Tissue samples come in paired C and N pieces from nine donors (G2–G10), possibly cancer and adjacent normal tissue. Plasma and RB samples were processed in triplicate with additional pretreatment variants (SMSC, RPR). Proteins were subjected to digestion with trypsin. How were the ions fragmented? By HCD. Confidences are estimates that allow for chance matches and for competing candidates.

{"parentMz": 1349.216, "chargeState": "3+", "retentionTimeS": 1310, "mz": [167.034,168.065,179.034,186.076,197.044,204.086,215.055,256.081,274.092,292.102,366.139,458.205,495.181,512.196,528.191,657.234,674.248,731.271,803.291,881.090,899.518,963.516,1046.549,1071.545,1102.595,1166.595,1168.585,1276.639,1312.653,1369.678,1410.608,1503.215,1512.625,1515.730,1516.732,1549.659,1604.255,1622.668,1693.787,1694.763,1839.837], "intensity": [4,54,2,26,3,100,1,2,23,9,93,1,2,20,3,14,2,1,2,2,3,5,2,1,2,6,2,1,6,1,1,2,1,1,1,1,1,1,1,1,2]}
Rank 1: unassigned